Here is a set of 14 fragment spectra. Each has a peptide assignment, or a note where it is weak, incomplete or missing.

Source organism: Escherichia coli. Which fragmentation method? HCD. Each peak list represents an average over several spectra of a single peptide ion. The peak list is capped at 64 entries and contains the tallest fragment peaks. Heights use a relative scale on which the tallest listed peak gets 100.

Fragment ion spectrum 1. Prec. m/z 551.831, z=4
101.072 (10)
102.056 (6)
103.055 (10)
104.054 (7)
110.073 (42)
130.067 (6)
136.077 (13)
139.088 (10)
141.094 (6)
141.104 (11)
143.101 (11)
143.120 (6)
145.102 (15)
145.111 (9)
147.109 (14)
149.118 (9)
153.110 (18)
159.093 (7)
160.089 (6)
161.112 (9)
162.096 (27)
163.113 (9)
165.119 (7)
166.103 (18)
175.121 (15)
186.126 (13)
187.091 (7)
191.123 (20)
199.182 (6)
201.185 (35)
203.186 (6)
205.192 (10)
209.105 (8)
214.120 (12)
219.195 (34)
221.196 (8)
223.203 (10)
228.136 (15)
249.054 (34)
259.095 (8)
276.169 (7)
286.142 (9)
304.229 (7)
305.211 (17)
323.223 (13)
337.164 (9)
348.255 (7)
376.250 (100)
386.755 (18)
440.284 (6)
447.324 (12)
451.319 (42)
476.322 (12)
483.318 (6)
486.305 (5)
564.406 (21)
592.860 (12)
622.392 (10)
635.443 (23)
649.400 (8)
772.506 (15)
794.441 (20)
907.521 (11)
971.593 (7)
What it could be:
* (itraq8)-AVFN(deam)GLINVAQHAIK(itraq8) - very strong
Matched intensity: 43%
Backbone bonds with an ion: 10 of 14
Marked peaks: 101.07 [Imm-Q], 110.07 [Imm-H], 286.14 [int(N(deam)GL)], 305.21 [whole tag], 337.16 [int(AQH)], 348.26 [a1], 376.25 [b1], 386.76 [y4²⁺], 440.28 [int(LINV)], 447.32 [a2], 451.32 [y1], 486.31 [y6²⁺], 564.41 [y2], 592.86 [y8²⁺], 622.39 [b3], 635.44 [y3], 649.40 [y9²⁺], 772.51 [y4], 794.44 [b5], 907.52 [b6], 971.59 [y6]

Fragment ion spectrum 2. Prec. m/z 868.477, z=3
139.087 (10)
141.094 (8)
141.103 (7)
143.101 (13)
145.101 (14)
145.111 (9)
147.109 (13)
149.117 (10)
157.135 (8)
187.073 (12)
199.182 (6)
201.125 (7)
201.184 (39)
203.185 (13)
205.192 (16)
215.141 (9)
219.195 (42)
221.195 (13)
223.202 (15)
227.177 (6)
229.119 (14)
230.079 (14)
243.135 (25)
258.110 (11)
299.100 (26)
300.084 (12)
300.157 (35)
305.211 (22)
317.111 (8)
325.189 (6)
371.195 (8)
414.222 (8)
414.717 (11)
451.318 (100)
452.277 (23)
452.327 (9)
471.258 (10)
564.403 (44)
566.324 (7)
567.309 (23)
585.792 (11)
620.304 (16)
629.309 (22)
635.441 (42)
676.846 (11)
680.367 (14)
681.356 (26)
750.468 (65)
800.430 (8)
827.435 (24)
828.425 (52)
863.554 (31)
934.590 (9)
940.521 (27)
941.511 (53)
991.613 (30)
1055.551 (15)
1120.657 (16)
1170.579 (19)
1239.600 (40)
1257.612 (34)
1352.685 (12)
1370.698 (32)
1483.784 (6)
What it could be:
* (itraq8)-FN(deam)NFINDSLLEGAIDALK(itraq8) - moderate
* (itraq8)-FNN(deam)FINDSLLEGAIDALK(itraq8) - very weak
Positional isomers that this scan does not fully resolve.
Marked peaks, taking the likeliest candidate: 187.07 [int(EG)], 199.18 [int(LL-CO)], 201.13 [int(SL)], 215.14 [int(LE-CO)], 227.18 [int(LL)], 229.12 [int(ID)], 230.08 [int(N(deam)N)], 243.14 [int(LE)], 258.11 [int(EGA)], 299.10 [int(NDS-H2O)], 300.16 [int(LEG)], 305.21 [whole tag], 317.11 [int(NDS)], 371.20 [int(LEGA)], 451.32 [y1], 452.28 [b1], 452.33 [y1 13C], 564.40 [y2], 567.31 [b2], 635.44 [y3], 681.36 [b3], 750.47 [y4], 800.43 [a4], 828.43 [b4], 863.55 [y5], 934.59 [y6], 941.51 [b5], 991.61 [y7], 1055.55 [b6], 1120.66 [y8], 1170.58 [b7], 1239.60 [b8-H2O], 1257.61 [b8], 1352.69 [b9-H2O], 1370.70 [b9], 1483.78 [b10]

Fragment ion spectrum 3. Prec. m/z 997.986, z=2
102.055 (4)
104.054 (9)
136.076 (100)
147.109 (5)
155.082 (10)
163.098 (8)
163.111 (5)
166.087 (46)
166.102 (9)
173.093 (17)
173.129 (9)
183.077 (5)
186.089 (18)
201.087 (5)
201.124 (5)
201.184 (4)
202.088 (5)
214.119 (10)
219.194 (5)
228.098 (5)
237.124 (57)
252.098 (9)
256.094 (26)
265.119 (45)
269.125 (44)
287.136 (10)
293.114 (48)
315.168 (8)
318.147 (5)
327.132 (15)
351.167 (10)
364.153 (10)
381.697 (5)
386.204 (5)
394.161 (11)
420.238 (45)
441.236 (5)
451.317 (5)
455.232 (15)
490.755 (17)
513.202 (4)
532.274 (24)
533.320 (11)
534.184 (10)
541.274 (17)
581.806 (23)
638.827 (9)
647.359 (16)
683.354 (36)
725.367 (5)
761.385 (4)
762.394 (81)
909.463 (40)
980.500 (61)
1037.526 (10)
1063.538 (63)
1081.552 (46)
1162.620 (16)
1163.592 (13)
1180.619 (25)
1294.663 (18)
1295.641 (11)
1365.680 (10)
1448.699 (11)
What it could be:
* (itraq8)-DLNDFATVNATYEAF - very strong
Matched intensity: 73%
Backbone bonds with an ion: 12 of 14
Marked peaks: 102.06 [Imm-E], 136.08 [Imm-Y], 155.08 [int(AT-H2O)], 166.09 [y1], 173.09 [int(AT)], 173.13 [int(TV-CO)], 183.08 [int(EA-H2O)], 186.09 [int(NA)], 201.09 [int(EA)], 201.12 [int(TV)], 214.12 [int(VN)], 237.12 [y2], 265.12 [int(TY)], 269.13 [int(NAT-H2O)], 287.14 [int(NAT)], 293.11 [int(YE)], 315.17 [int(TVN)], 364.15 [int(YEA)], 386.20 [int(ATVN)], 394.16 [int(TYE)], 420.24 [b1], 533.32 [b2], 647.36 [b3], 762.39 [b4], 909.46 [b5], 980.50 [b6], 1063.54 [b7-H2O], 1081.55 [b7], 1162.62 [b8-H2O], 1163.59 [b8-NH3], 1180.62 [b8], 1294.66 [b9], 1365.68 [b10]

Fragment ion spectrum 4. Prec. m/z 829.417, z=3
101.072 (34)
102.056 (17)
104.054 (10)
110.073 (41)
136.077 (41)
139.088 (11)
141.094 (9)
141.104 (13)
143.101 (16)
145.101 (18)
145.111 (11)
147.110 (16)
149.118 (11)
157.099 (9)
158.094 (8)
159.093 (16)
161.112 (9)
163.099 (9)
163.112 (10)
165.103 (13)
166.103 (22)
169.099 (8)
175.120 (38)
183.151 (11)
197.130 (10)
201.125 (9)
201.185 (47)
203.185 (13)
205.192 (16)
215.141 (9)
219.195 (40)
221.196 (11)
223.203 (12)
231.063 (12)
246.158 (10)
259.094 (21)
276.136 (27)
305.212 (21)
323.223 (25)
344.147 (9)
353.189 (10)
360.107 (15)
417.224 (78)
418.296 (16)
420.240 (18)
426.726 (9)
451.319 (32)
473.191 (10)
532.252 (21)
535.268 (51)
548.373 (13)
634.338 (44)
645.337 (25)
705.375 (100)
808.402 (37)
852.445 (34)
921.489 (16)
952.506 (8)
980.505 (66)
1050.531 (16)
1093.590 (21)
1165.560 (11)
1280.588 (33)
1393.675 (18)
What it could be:
* (itraq8)-DDVAFQIIN(deam)DELYLDGNAR - very strong
Matched intensity: 60%
Backbone bonds with an ion: 17 of 18
Marked peaks: 101.07 [Imm-Q], 102.06 [Imm-E], 136.08 [Imm-Y], 158.09 [y1-NH3], 175.12 [y1], 231.06 [int(N(deam)D)], 246.16 [y2], 276.14 [int(FQ)], 305.21 [whole tag], 344.15 [int(IN(deam)D)], 360.11 [int(N(deam)DE)], 417.22 [y4], 420.24 [b1], 473.19 [int(IN(deam)DE)], 532.25 [y5], 535.27 [b2], 634.34 [b3], 645.34 [y6], 705.38 [b4], 808.40 [y7], 852.45 [b5], 921.49 [y8], 952.51 [a6], 980.51 [b6], 1050.53 [y9], 1093.59 [b7], 1165.56 [y10], 1280.59 [y11], 1393.68 [y12]

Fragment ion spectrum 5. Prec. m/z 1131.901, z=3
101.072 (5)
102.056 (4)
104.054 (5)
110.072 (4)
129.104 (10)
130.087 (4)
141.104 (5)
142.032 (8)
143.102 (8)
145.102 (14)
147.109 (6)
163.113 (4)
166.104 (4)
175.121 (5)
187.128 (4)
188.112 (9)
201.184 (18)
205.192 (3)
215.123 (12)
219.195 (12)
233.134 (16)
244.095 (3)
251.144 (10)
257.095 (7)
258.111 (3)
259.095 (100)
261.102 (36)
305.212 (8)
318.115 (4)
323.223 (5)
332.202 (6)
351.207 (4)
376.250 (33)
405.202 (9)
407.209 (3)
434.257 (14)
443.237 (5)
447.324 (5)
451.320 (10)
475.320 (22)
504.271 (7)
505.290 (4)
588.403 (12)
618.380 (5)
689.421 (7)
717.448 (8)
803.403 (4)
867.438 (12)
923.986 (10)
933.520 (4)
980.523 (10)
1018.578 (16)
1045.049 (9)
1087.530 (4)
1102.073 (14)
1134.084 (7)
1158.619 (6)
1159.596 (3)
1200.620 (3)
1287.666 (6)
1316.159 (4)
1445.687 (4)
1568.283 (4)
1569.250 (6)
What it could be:
* (itraq8)-EFFGSSQLSQFMDQN(deam)NPLSEITHK(itraq8) - moderate
* (itraq8)-EFFGSSQLSQFMDQNN(deam)PLSEITHK(itraq8) - very weak
Positional isomers that this scan does not fully resolve.
Marked peaks, taking the likeliest candidate: 101.07 [Imm-Q], 102.06 [Imm-E], 104.05 [Imm-M], 110.07 [Imm-H], 305.21 [whole tag], 434.26 [b1], 451.32 [y1], 689.42 [y3], 1018.58 [y6], 1045.05 [y15-H2O²⁺], 1087.53 [b7], 1200.62 [b8], 1287.67 [b9]

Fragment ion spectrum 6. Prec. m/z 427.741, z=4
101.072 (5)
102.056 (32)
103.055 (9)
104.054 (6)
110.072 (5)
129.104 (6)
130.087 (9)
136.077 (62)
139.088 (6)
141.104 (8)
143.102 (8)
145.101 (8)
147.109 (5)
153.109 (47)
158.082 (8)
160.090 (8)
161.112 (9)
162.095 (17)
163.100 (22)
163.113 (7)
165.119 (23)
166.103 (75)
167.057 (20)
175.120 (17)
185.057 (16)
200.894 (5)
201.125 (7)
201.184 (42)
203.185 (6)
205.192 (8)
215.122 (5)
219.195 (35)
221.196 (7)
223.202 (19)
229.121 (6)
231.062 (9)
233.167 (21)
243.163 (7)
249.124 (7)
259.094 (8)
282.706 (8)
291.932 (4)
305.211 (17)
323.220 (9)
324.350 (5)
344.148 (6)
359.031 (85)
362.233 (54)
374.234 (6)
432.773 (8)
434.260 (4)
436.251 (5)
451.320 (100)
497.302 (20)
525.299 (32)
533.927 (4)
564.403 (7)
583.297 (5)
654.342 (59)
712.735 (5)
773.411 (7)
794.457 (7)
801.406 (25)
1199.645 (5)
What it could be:
* (itraq8)-GYEFIN(deam)DIK(itraq8) - very strong
Matched intensity: 39%
Backbone bonds with an ion: 7 of 8
Marked peaks: 102.06 [Imm-E], 136.08 [Imm-Y], 282.71 [y2²⁺], 305.21 [whole tag], 344.15 [int(IN(deam)D)], 362.23 [b1], 451.32 [y1], 497.30 [a2], 525.30 [b2], 564.40 [y2], 654.34 [b3], 773.41 [a4], 794.46 [y4], 801.41 [b4]

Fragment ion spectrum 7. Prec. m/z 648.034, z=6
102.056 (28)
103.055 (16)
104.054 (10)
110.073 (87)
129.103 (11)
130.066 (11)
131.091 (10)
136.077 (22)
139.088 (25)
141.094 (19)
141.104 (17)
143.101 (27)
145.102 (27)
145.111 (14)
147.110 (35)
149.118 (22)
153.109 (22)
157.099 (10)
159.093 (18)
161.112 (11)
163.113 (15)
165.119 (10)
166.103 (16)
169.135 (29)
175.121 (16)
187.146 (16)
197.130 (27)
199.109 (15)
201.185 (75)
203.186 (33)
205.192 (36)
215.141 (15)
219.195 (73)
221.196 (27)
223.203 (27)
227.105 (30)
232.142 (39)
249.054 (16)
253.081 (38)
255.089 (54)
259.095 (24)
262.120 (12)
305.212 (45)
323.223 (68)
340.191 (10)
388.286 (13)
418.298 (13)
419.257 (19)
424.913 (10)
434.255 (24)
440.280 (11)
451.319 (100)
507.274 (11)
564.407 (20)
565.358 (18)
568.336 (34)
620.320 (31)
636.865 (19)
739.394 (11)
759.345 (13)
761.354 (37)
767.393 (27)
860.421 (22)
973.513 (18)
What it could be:
* (itraq8)-EEGFIEDFK(itraq8)VEGDTK(itraq8)PELELTLK(itraq8) - weak
Marked peaks: 102.06 [Imm-E], 305.21 [whole tag], 434.26 [b1], 451.32 [y1], 564.41 [y2], 620.32 [b3], 739.39 [a4], 767.39 [b4]

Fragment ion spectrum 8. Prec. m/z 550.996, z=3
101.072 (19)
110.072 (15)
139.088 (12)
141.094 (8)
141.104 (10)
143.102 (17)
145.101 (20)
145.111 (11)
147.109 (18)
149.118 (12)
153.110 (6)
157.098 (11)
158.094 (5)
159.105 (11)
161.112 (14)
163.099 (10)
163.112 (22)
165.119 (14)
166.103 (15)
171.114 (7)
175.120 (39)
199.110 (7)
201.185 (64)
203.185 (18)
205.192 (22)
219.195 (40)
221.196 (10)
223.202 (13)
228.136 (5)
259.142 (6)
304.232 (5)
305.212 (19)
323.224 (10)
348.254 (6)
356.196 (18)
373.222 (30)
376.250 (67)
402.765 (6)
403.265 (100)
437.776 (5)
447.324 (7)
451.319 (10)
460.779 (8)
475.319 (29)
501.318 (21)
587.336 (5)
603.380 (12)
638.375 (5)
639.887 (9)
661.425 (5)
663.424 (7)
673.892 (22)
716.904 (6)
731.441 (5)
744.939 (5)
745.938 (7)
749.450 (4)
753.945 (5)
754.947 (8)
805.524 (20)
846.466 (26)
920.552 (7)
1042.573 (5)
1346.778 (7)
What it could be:
* (itraq8)-AVQQN(deam)K(itraq8)PTR - very strong
Matched intensity: 46%
Backbone bonds with an ion: 7 of 8
Marked peaks: 101.07 [Imm-Q], 158.09 [y1-NH3], 171.11 [int(PT-CO)], 175.12 [y1], 199.11 [int(PT)], 228.14 [int(VQ)], 259.14 [y2-NH3], 305.21 [whole tag], 348.25 [a1], 356.20 [y3-NH3], 373.22 [y3], 376.25 [b1], 403.27 [y4²⁺], 447.32 [a2], 460.78 [y5²⁺], 475.32 [b2], 603.38 [b3], 638.38 [y8²⁺], 639.89 [b6²⁺], 731.44 [b4], 805.52 [y4], 846.47 [b5], 920.55 [y5]

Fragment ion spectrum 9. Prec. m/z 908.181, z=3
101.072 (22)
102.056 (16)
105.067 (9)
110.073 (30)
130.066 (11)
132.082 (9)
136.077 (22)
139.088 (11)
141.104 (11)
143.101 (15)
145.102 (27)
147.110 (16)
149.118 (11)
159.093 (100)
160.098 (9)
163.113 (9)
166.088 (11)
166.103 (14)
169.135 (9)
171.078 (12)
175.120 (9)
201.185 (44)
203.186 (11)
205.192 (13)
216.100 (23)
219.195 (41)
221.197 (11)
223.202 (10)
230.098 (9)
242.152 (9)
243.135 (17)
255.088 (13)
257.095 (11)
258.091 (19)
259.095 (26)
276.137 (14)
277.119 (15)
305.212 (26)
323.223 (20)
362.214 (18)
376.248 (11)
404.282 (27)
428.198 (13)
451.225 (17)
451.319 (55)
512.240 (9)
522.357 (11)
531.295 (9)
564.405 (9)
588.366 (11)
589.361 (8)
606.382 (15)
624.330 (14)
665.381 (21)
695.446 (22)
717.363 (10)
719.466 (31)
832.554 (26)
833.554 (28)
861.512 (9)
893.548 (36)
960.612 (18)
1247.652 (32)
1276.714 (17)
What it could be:
* (itraq8)-ASTTPVEADAWLIAVPTPFK(itraq8) - strong
Matched intensity: 28%
Backbone bonds with an ion: 6 of 19
Marked peaks: 102.06 [Imm-E], 159.09 [Imm-W], 160.10 [Imm-W 13C], 305.21 [whole tag], 451.32 [y1], 512.24 [int(PVEAD)], 665.38 [b4], 695.45 [y3], 861.51 [b6], 893.55 [y5], 1247.65 [b10]

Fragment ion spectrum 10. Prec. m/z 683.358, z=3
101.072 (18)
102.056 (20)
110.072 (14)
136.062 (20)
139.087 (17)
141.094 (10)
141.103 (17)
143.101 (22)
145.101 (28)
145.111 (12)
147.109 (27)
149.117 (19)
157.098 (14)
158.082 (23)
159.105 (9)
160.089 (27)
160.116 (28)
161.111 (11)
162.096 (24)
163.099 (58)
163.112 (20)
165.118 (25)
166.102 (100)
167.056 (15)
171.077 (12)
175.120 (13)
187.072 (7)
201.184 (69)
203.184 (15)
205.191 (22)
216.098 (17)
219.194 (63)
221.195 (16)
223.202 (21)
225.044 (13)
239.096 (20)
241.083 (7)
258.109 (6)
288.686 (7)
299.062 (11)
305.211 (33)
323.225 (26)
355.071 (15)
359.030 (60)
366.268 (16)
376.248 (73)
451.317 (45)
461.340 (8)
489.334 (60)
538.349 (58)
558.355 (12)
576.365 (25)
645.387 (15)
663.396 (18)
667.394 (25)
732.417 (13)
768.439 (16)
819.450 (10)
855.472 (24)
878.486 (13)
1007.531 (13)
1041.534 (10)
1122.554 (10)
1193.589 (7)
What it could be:
* (itraq8)-AISSSQEN(deam)ASTESK(itraq8) - very strong
Matched intensity: 34%
Backbone bonds with an ion: 12 of 13
Marked peaks: 101.07 [Imm-Q], 102.06 [Imm-E], 305.21 [whole tag], 376.25 [b1], 451.32 [y1], 461.34 [a2], 489.33 [b2], 538.35 [y2], 558.36 [b3-H2O], 576.37 [b3], 645.39 [b4-H2O], 663.40 [b4], 667.39 [y3], 732.42 [b5-H2O], 768.44 [y4], 855.47 [y5], 878.49 [b6], 1007.53 [b7], 1041.53 [y7], 1122.55 [b8], 1193.59 [b9]

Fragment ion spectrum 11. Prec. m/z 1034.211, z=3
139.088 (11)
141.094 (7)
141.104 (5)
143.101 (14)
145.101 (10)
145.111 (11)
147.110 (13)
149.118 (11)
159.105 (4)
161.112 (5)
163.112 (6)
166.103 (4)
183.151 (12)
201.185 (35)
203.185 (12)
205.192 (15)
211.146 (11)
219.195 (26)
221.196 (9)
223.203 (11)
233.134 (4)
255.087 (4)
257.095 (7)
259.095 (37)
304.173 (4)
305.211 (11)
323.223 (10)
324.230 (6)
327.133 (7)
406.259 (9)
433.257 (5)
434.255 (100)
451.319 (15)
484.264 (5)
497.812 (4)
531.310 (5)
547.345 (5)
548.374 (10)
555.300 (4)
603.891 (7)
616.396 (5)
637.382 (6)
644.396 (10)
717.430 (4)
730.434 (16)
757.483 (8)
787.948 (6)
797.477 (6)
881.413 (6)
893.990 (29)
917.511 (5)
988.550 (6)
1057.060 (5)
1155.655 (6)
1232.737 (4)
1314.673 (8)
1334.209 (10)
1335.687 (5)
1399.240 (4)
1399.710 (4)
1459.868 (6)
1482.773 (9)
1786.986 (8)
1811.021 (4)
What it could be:
* (itraq8)-EPILC(cam)APNDPDDARPLSAVQGEK(itraq8) - very strong
Matched intensity: 44%
Backbone bonds with an ion: 12 of 22
Marked peaks: 305.21 [whole tag], 324.23 [int(PIL)], 327.13 [int(PND)], 406.26 [a1], 434.26 [b1], 451.32 [y1], 484.26 [int(PILC(cam))], 531.31 [b2], 555.30 [int(PILC(cam)A)], 616.40 [a3], 637.38 [y3], 644.40 [b3], 730.43 [y11²⁺], 757.48 [b4], 787.95 [y12²⁺], 893.99 [y14²⁺], 917.51 [b5], 988.55 [b6], 1057.06 [y17²⁺], 1232.74 [y9], 1314.67 [b9], 1334.21 [y22²⁺], 1459.87 [y11], 1786.99 [y14]

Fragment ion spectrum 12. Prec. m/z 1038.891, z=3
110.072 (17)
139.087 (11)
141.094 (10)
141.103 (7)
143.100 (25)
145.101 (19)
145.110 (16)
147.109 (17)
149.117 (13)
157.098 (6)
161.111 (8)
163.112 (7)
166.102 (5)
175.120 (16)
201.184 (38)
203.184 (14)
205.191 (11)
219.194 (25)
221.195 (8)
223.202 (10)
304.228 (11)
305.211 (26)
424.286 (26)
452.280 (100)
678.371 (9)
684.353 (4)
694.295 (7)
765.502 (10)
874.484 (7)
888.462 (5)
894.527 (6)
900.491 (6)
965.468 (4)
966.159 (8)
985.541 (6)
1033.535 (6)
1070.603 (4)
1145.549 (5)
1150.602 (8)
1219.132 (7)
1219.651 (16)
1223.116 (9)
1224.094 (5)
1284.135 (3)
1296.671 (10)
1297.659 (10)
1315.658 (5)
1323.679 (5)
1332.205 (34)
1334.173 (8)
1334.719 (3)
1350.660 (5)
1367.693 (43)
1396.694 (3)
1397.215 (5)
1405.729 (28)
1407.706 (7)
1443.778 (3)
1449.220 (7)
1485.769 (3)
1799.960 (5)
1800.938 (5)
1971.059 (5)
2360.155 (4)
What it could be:
* (itraq8)-FPEHC(cam)GIGIK(itraq8)PC(cam)SEEGTK(itraq8)R - very strong
Matched intensity: 52%
Backbone bonds with an ion: 10 of 18
Marked peaks: 110.07 [Imm-H], 175.12 [y1], 305.21 [whole tag], 424.29 [a1], 452.28 [b1], 678.37 [b3], 684.35 [y9²⁺], 694.30 [int(PEHC(cam)GI)], 765.50 [y4], 874.48 [b10²⁺], 888.46 [y18³⁺], 894.53 [y5], 900.49 [y10²⁺], 985.54 [y12²⁺], 1033.54 [y13-NH3²⁺], 1070.60 [y14²⁺], 1145.55 [b7], 1150.60 [y15²⁺], 1219.13 [y16²⁺], 1219.65 [y16²⁺ 13C], 1297.66 [b9-H2O], 1315.66 [b9], 1323.68 [y18-NH3²⁺], 1332.21 [y18²⁺], 1350.66 [y9-NH3], 1367.69 [y9], 1799.96 [y10], 1800.94 [y10 13C]

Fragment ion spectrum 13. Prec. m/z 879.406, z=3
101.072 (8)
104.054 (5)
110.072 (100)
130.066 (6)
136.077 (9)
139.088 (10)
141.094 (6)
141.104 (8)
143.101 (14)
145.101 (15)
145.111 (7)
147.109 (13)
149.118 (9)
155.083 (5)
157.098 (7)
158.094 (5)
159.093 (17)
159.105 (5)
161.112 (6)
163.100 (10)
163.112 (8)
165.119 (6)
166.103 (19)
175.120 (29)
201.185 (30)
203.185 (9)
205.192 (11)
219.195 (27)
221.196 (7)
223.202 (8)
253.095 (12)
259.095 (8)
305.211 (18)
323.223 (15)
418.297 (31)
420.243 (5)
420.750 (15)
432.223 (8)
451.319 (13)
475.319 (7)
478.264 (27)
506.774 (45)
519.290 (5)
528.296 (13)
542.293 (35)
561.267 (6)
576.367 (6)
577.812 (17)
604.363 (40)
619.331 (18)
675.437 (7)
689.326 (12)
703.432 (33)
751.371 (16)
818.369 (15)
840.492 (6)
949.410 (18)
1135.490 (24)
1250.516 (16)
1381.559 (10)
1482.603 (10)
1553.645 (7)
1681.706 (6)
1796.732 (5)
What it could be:
* (itraq8)-IGEVHDGAATMDWMEQEQER - very strong
Matched intensity: 67%
Backbone bonds with an ion: 18 of 19
Marked peaks: 101.07 [Imm-Q], 104.05 [Imm-M], 110.07 [Imm-H], 158.09 [y1-NH3], 159.09 [Imm-W], 175.12 [y1], 253.10 [int(HD)], 305.21 [whole tag], 418.30 [b1], 420.75 [b5²⁺], 432.22 [y3], 475.32 [b2], 478.26 [b6²⁺], 506.77 [b7²⁺], 542.29 [b8²⁺], 561.27 [y4], 576.37 [a3], 577.81 [b9²⁺], 604.36 [b3], 619.33 [b10-H2O²⁺], 675.44 [a4], 689.33 [y5], 703.43 [b4], 751.37 [b12²⁺], 818.37 [y6], 840.49 [b5], 949.41 [y7], 1135.49 [y8], 1250.52 [y9], 1381.56 [y10], 1482.60 [y11], 1553.65 [y12], 1681.71 [y14], 1796.73 [y15]

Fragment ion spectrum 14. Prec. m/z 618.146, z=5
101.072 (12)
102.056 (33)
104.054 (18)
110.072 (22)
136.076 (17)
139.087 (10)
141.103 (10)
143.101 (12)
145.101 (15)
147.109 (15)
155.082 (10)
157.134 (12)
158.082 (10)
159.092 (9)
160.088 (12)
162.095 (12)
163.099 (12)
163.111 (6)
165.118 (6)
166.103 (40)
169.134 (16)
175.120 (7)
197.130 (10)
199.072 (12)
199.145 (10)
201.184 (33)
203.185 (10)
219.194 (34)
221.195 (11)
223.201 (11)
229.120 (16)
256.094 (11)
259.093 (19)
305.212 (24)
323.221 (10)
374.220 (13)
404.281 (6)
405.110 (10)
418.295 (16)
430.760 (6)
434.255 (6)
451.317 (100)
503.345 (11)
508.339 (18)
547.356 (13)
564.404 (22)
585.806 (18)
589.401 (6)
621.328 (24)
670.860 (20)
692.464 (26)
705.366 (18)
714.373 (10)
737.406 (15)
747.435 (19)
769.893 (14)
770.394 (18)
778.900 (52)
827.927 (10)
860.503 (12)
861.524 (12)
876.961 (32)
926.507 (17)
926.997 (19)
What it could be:
* (itraq8)-EETLAQHGAVSEPVVVEMAIGALK(itraq8) - strong
Matched intensity: 47%
Backbone bonds with an ion: 11 of 23
Marked peaks: 101.07 [Imm-Q], 102.06 [Imm-E], 104.05 [Imm-M], 110.07 [Imm-H], 305.21 [whole tag], 434.26 [b1], 451.32 [y1], 564.40 [y2], 585.81 [b8²⁺], 621.33 [b9²⁺], 670.86 [b10²⁺], 692.46 [y4], 705.37 [b11-H2O²⁺], 714.37 [b11²⁺], 769.89 [b12-H2O²⁺], 770.39 [b12-NH3²⁺], 778.90 [b12²⁺], 876.96 [b14²⁺], 926.51 [b15²⁺], 927.00 [b15²⁺ 13C]